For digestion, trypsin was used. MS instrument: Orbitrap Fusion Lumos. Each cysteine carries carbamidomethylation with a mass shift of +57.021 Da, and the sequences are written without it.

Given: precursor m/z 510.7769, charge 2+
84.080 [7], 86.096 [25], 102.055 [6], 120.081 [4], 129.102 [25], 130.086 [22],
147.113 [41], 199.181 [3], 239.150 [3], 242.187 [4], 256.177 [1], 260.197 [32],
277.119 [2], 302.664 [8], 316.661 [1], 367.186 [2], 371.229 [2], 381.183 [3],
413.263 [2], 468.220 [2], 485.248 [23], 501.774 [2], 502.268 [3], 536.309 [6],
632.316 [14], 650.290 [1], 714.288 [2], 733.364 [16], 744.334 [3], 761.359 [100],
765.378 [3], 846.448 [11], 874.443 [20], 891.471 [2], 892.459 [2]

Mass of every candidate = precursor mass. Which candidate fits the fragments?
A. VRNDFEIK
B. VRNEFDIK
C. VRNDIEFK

Answer: A (VRNDFEIK). Totals of matched b and y ions: 11 for A, 7 for B and 6 for C.

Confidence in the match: 0.98
Peak annotations:
ion	m/z
b6	761.359
y1	147.113
y2	260.197
y1-H2O	129.102
immonium L/I	86.096
b4	485.248
y1-NH3	130.086
b7	874.443
a6	733.364
b5	632.316
a7	846.448
immonium K-NH3	84.080
immonium E	102.055
y4	536.309
immonium F	120.081
y2-H2O	242.187
b2-NH3	239.150
b6^2	381.183
p-NH3^2	502.268
y6	765.378
b6-NH3	744.334
int FE	277.119
p-H2O^2	501.774
y3-H2O	371.229
b4-NH3	468.220
b2	256.177
b5^2	316.661